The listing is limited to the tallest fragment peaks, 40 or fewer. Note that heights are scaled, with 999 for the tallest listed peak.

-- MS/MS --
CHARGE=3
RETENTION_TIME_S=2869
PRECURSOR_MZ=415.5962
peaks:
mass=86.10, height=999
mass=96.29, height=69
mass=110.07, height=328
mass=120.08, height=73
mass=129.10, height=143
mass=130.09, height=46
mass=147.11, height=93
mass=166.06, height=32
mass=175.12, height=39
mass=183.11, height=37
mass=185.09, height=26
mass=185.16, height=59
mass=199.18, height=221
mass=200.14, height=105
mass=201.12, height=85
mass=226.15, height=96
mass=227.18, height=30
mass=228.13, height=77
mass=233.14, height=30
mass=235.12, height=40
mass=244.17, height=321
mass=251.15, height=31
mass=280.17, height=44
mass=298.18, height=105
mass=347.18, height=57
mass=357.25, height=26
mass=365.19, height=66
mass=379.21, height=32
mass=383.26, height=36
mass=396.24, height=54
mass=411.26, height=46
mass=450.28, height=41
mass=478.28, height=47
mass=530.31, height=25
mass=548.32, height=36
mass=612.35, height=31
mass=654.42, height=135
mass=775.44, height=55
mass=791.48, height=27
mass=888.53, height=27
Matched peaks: {"y1 +K": 147.11, "y2 +P": 244.17, "y3 +L": 357.25, "y6 +PSL": 654.42, "y7 +H": 791.48, "y7²⁺": 396.24, "b2 +LL": 227.18, "b7": 775.44, "b8 +L": 888.53, "y1-H2O": 129.10, "y1-NH3": 130.09, "y2-H2O": 226.15, "a2": 199.18, "int. SL-H2O": 183.11, "int. PS": 185.09, "int. LN-CO": 200.14, "int. SL": 201.12, "int. LN": 228.13, "int. HP": 235.12, "int. IH": 251.15, "int. PSL-H2O": 280.17, "int. PSL": 298.18, "int. NIH": 365.19, "int. PSLL": 411.26, "int. LNIH": 478.28, "L/I immonium": 86.10, "H immonium": 110.07}
Best hit: LLNIHPSLLPK - 0.99
Modifications: none
Chemical formula: C59H101N15O14
Theoretical neutral mass: 1243.7652 Da
Source protein: Phosphoribosylglycinamide formyltransferase (purN, P08179)
Location: 104-114
Species: Escherichia coli
Order taken from the database: N3-I4, P6-S7

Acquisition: Material from Escherichia coli was analysed. Digestion enzyme: trypsin. Setup: Q Exactive, HCD.